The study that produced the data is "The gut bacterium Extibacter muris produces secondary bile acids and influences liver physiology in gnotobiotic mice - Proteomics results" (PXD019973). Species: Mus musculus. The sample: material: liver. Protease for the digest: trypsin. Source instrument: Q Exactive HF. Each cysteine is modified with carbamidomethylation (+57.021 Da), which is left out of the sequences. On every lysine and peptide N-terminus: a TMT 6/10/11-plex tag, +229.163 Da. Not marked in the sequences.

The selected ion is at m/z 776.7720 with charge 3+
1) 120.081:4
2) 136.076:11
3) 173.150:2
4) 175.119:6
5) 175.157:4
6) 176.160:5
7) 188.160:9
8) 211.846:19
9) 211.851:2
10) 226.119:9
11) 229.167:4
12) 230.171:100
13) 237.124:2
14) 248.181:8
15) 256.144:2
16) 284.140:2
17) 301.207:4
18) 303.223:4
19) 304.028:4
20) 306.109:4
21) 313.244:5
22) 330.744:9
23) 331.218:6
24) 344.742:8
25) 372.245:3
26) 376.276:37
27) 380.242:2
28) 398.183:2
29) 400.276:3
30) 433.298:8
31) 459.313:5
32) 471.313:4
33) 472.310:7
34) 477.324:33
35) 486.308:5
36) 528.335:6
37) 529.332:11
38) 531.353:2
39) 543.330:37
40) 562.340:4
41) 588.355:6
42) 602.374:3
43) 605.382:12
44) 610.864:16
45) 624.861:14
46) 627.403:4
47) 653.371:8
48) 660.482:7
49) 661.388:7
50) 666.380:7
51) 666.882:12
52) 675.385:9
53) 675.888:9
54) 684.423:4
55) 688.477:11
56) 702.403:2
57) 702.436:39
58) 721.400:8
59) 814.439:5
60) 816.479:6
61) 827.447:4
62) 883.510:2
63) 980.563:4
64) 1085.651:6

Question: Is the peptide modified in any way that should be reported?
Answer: No modifications to list.

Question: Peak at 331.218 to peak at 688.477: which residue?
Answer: They sit 357.259 apart, and that matches lysine (K) with a TMT 6/10/11-plex tag (residue mass 357.258).

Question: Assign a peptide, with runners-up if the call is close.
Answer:
1) TKPWNYTYNPQTK	99%

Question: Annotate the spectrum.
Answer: 136.076 Y immonium | 226.119 internal PQ | 230.171 cleaved tag | 256.144 internal PW-CO | 284.140 internal PW | 303.223 a1 | 331.218 b1 | 344.742 b2²⁺ | 376.276 y1 | 398.183 internal PWN | 459.313 y2-H2O | 477.324 y2 | 486.308 b4²⁺ | 543.330 b5²⁺ | 588.355 y3-NH3 | 605.382 y3 | 624.861 b6²⁺ | 660.482 a2 | 666.380 b7-H2O²⁺ | 666.882 b7-H2O²⁺ isotope | 675.385 b7²⁺ | 675.888 b7²⁺ isotope | 684.423 y4-H2O | 688.477 b2 | 702.436 y4 | 816.479 y5 | 1085.651 b5